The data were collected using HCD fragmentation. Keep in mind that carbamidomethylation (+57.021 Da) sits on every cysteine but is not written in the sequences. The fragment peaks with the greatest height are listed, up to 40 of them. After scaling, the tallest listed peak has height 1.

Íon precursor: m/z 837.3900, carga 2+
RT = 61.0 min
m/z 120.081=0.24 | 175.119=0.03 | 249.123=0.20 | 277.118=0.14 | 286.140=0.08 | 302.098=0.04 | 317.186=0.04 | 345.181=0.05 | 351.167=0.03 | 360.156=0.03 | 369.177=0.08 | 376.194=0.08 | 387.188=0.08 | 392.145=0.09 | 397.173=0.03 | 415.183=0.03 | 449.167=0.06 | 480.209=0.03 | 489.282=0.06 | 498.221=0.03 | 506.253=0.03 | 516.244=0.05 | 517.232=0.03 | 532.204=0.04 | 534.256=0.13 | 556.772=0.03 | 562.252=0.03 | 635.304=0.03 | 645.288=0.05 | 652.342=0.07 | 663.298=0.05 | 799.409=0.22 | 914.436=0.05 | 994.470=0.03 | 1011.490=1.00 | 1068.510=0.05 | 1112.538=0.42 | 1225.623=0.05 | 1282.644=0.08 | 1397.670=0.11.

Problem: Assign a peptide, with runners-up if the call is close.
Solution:
1) FEDGLTPDFYLSNR 90%

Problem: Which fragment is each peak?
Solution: 1011.490 -> y8+; 1112.538 -> y9+; 120.081 -> immonium F; 799.409 -> y6+; 249.123 -> a2+; 277.118 -> b2+; 534.256 -> a5+; 1397.670 -> y12+; 392.145 -> b3+; 1282.644 -> y11+; 387.188 -> internal-DGLT; 286.140 -> internal-DGL; 376.194 -> y3+; 652.342 -> y5+; 489.282 -> y4+; 449.167 -> b4+; 914.436 -> y7+; 645.288 -> b6-H2O+; 1225.623 -> y10+; 663.298 -> b6+; 302.098 -> internal-EDG; 994.470 -> y8-NH3+; 562.252 -> b5+; 635.304 -> a6+; 506.253 -> y8++; 175.119 -> y1+; 415.183 -> internal-EDGL; 360.156 -> internal-PDF; 556.772 -> y9++

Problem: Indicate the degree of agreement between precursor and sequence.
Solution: Against the calculated m/z of 837.3939, the error is -4.7 ppm.

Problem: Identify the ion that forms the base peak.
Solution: At m/z 1011.490 the ion is y8+, which denotes the last 8 residues (PDFYLSNR), charge 1+.